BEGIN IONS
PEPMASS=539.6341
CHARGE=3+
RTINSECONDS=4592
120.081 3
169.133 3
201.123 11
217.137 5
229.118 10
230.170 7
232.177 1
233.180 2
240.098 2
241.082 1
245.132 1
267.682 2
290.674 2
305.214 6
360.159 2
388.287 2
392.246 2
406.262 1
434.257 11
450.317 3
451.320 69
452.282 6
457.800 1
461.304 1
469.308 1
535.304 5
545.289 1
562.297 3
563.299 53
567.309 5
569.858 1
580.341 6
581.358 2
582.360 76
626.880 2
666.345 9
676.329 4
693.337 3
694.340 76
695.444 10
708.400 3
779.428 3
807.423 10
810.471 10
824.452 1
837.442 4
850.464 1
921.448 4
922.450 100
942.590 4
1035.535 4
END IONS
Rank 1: [TMTpro]-EEMLDIMK[TMTpro]
Confidence: 99%
PTMs: a TMTpro tag on the N-terminus and a TMTpro tag on K8; Theoretical neutral mass: 1615.8810 Da; Mass error: -0.4 ppm; Cleavages seen: 7 of 7; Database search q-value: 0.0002
Marked peaks: 922.450: b5+, 582.360: y2+, 694.340: b3+, 451.320: y1+, 563.299: b2+, 434.257: b1+, 201.123: internal LD-CO, 807.423: b4+, 810.471: y4+, 229.118: internal LD, 695.444: y3+, 666.345: a3+, 305.214: tag ion, 217.137: internal ML-CO, 535.304: a2+, 676.329: b3-H2O+, 1035.535: b6+, 779.428: a4+, 360.159: internal MLD, 245.132: internal ML, 406.262: a1+, 545.289: b2-H2O+

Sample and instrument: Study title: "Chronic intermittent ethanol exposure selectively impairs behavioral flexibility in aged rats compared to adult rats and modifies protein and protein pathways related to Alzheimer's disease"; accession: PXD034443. Taxon: Rattus norvegicus. enzyme=trypsin. For these measurements the instrument was Q Exactive HF.